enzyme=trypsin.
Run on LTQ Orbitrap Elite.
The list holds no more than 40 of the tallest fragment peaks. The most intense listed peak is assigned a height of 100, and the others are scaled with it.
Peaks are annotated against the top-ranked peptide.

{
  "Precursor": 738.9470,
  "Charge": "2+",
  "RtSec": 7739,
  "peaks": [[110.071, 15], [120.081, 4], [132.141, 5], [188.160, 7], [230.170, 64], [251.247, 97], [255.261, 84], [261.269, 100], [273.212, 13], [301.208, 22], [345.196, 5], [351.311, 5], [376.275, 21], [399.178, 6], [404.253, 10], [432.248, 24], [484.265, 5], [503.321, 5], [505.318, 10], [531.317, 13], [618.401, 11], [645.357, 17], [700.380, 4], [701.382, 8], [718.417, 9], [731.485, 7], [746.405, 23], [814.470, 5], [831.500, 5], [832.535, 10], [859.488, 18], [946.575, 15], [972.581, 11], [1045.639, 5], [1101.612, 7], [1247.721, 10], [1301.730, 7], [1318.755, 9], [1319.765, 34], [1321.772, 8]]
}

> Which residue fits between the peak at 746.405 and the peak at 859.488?
Taking the difference yields 113.083, in agreement with leucine or isoleucine (L/I), residue mass 113.084.

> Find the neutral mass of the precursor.
1475.879 Da, which is the difference m/z − 1.00728 multiplied by 2.

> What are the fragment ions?
376.275 [y(1) +K(tmt)], 505.318 [y(2) +E], 618.401 [y(3) +I], 731.485 [y(4) +L], 832.535 [y(5) +T], 946.575 [y(6) +N], 1045.639 [y(7) +V], 301.208 [b(1) +(tmt)-A], 432.248 [b(2) +M], 531.317 [b(3) +V], 645.357 [b(4) +N], 746.405 [b(5) +T], 859.488 [b(6) +L], 972.581 [b(7) +I], 1101.612 [b(8) +E], 273.212 [a(1)], 404.253 [a(2)], 503.321 [a(3)], 831.500 [a(6)], 230.170 [intact tag]

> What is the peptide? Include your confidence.
1. (tmt)-AMVNTLIEK(tmt)	99%

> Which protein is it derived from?
Dynein heavy chain, axonemal (MGAL_10B063052, A0A8B6HBF9), residues 1715 to 1723; number of other genes with the same peptide: 1.

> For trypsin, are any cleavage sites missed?
No missed sites.